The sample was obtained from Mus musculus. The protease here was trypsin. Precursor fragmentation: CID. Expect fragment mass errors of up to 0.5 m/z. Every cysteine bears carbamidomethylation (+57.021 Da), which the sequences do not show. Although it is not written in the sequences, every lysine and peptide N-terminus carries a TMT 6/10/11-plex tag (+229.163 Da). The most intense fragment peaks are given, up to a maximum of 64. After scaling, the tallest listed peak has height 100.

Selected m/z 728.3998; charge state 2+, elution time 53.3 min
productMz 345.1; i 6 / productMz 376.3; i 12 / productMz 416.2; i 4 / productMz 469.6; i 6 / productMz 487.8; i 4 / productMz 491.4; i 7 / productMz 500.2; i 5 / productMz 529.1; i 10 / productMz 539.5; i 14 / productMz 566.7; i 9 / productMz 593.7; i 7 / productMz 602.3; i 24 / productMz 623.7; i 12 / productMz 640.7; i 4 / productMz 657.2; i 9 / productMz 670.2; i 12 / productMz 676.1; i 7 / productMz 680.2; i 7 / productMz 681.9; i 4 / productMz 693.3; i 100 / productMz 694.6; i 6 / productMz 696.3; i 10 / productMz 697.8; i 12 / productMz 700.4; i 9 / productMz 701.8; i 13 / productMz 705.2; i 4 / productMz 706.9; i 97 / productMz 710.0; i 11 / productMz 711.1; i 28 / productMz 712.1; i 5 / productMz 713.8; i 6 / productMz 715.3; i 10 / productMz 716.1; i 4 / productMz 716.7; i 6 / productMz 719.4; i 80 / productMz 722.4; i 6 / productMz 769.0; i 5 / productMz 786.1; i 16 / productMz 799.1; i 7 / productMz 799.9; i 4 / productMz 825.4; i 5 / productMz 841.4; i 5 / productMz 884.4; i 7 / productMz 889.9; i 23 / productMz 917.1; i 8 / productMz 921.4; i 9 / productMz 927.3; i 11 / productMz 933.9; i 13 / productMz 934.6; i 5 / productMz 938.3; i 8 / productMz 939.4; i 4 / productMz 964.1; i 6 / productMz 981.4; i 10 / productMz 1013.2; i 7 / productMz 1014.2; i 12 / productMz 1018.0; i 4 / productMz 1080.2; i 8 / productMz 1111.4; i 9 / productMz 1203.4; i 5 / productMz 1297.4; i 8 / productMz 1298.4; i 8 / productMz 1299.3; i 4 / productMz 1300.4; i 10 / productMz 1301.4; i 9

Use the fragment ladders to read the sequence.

Neutral precursor mass: 1454.785 Da, from m/z 728.3998 at charge 2+.

The y ions, taken from the C-terminus, build up from water plus a proton (19.018):
y1 376.3: +357.3 = K(+229.16)
y3 670.2: +293.9 = possibly F + F, or F + M(+15.99), or M + Y, or M(+15.99) + M(+15.99) (order not shown)
y4 799.1: +128.9 = E
y5 927.3: +128.2 = Q
y7 1111.4: +184.1 = possibly A + L/I, or P + S (order not shown)
Subtracting the last y ion from MH+: 344.4 = D with the terminal +229.16

b series, reading in from the N-terminus, initial value a proton (1.007):
b1 345.1: +344.1 = D with the terminal +229.16
b2 416.2: +71.1 = A
b3 529.1: +112.9 = L/I
b4 657.2: +128.1 = Q
b5 786.1: +128.9 = E
b6 917.1: +131.0 = M
b7 1080.2: +163.1 = Y
The gap from the last b ion to the whole peptide (MH+, less water) is 357.6, which corresponds to K(+229.16)

The peptide that matches is DALQEMYK, with a calculated mass of 1454.784 Da. Caveat: nothing in these steps tells L from I.

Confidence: 99%
Peak assignments:
  345.1 b1
  376.3 y1
  416.2 b2
  529.1 b3
  657.2 b4
  670.2 y3
  719.4 prec-H2O(2+)
  786.1 b5
  799.1 y4
  799.9 y4 M+1
  917.1 b6
  927.3 y5
  1080.2 b7
  1111.4 y7